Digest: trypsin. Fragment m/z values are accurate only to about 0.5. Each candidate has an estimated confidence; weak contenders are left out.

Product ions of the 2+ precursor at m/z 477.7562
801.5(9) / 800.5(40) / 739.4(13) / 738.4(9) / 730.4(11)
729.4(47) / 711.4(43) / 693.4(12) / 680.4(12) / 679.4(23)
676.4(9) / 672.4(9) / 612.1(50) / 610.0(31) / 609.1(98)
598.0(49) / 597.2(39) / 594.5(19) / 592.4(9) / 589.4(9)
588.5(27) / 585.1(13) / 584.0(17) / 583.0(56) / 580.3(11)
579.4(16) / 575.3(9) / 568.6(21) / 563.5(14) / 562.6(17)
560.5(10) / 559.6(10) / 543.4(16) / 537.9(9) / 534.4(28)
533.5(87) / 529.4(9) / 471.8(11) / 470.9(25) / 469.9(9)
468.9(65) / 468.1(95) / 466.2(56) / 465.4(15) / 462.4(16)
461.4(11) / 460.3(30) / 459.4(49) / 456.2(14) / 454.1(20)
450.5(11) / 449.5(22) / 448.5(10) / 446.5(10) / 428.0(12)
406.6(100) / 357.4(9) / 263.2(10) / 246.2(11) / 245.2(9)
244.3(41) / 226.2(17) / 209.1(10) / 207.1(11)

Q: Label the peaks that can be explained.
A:
244.3	y(2)+
357.4	y(3)+
543.4	y(4)+
672.4	y(5)+
729.4	y(6)+
800.5	y(7)+
449.5	y(8)++
226.2	b(3)+
711.4	b(7)+
693.4	b(7)-H2O+
730.4	y(6)+ 13C
801.5	y(7)+ 13C

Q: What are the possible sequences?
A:
* GPAGEWLPK, 99%